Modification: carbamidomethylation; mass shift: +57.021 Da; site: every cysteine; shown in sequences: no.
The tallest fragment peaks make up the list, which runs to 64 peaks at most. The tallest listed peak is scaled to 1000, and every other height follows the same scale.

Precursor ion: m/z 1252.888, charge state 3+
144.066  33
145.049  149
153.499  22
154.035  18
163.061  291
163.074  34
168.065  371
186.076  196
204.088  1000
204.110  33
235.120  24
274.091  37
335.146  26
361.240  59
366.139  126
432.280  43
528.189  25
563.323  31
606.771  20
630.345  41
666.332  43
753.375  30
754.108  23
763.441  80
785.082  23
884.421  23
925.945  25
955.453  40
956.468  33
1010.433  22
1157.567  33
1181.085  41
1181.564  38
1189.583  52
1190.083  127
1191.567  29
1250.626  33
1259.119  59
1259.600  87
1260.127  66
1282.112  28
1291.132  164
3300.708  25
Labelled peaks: 144.066 [oxonium HexNAc fragment]; 168.065 [oxonium HexNAc-2H2O]; 186.076 [oxonium HexNAc-H2O]; 204.088 [oxonium HexNAc]; 361.240 [y3+]; 366.139 [oxonium HexHexNAc]; 432.280 [y4+]; 528.189 [oxonium Hex2HexNAc]; 563.323 [y5+]; 630.345 [y12-NH3++]; 666.332 [b6+]; 753.375 [b7+]; 763.441 [y7+]; 884.421 [b8+]; 955.453 [b9+]; 1189.583 [Y0++]; 1190.083 [Y0++ isotope]; 1291.132 [Y1++]
Leading candidate: LAGTWHSMAM(+15.99)ATNN(+1378.48)ISLMATLK
Est. probability: 90%
Modified residues: oxidation on M10 and an N-glycan of composition HexNAc2Hex6 on N14
Chemical formula: C154H254N30O71S3
Monoisotopic mass: 3755.6349 Da
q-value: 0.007
Precursor neutral mass: 3755.642 Da
Order not fixed by the main ion series: L1-H6, M10-I15, S16-L17, T20-K22

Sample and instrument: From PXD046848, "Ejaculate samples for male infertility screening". The sample under study is from Homo sapiens. The digest was prepared with trypsin. Acquisition instrument: Q Exactive HF.